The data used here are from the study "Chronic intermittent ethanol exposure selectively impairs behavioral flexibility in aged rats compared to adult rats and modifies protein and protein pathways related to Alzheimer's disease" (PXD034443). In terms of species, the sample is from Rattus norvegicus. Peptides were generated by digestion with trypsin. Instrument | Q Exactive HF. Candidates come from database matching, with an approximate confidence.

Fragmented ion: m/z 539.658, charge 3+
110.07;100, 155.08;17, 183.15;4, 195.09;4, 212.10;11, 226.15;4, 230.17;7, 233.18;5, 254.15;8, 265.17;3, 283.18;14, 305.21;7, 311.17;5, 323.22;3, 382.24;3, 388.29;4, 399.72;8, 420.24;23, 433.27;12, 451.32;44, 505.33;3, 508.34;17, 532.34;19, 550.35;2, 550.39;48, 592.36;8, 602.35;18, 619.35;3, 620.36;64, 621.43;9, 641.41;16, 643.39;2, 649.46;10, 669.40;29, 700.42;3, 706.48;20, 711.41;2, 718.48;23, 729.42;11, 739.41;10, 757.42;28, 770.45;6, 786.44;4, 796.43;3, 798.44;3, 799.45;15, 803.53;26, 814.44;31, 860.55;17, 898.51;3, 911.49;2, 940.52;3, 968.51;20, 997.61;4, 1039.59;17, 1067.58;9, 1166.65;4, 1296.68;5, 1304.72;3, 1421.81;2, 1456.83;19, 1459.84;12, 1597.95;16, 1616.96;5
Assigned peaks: 451.32 y_1, 550.39 y_2, 649.46 y_3, 706.48 y_4, 803.53 y_5, 860.55 y_6, 997.61 y_7, 420.24 b_1, 620.36 b_3, 757.42 b_4, 814.44 b_5, 911.49 b_6, 968.51 b_7, 1067.58 b_8, 1166.65 b_9, 602.35 b_3-H2O, 739.41 b_4-H2O, 796.43 b_5-H2O, 505.33 a_2, 592.36 a_3, 729.42 a_4, 786.44 a_5, 940.52 a_7, 1039.59 a_8, 1616.96 precursor, 155.08 internal GP, 195.09 internal HG, 212.10 internal GPG, 254.15 internal PGV, 311.17 internal GPGV, 110.07 H immonium, 305.21 whole tag
Peptide matches:
1) [+304.2071]-DLSHGPGVVK[+304.2071] (almost certain)
Calculated mass: 1615.9543 Da
Intensity explained: 68%
Backbone bonds with an ion: 8 of 9
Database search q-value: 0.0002
Protein match: protein-serine/threonine phosphatase (Ssh2, A0ABK0L091)
Protein positions: 1250-1259
Protein's organism: Rattus norvegicus
Order not shown by the fragments: L2-S3